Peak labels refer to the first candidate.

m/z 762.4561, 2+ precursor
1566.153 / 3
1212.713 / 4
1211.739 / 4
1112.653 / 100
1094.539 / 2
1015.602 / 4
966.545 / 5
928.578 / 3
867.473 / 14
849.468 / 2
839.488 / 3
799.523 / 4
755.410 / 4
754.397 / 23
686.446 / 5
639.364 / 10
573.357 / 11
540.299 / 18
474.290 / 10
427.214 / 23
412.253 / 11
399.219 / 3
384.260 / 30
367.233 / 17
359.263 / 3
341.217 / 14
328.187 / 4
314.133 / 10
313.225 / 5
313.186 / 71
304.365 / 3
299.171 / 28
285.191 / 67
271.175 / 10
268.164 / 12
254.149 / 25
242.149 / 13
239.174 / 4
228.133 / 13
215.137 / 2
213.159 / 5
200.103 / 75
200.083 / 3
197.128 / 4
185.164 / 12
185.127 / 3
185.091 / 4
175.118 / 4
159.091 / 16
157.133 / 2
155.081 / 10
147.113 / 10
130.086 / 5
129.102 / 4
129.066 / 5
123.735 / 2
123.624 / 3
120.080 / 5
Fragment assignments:
m/z 147.11: y1 +K
m/z 359.26: y3 +LV
m/z 474.29: y4 +D
m/z 573.36: y5 +V
m/z 686.45: y6 +I
m/z 799.52: y7 +L
m/z 928.58: y8 +E
m/z 1015.60: y9 +S
m/z 1112.65: y10 +P
m/z 1211.74: y11 +V
m/z 129.07: b2 +AG
m/z 200.10: b3 +A
m/z 313.19: b4 +L
m/z 412.25: b5 +V
m/z 129.10: y1-H2O
m/z 130.09: y1-NH3
m/z 285.19: a4
m/z 384.26: a5
m/z 157.13: int. AL-CO
m/z 185.09: int. PS
m/z 185.13: int. AL
m/z 185.16: int. LV-CO
m/z 197.13: int. VP
m/z 213.16: int. LV
m/z 242.15: int. GAL
m/z 314.13: int. PSE
m/z 328.19: int. IVD
m/z 341.22: int. GALV
m/z 540.30: int. PSELI
Proposed sequence: AGALVPSELIVDLVK (confidence 99%)
Elemental formula: C70H122N16O21; Precursor mass error: +0.4 ppm; Share of listed intensity explained: 66%; Cleavages seen: 12 of 14; Precursor neutral mass: 1522.898 Da

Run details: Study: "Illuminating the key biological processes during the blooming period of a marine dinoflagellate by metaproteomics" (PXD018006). The biological source of the sample is Prorocentrum donghaiense. The sample: material: cells (field phytoplankton); setting: coastal sea, dinoflagellate bloom area; extract: tryptic peptides, high-pH reversed-phase fraction. Digestion of the proteins employed trypsin. Acquired on Q Exactive HF with HCD.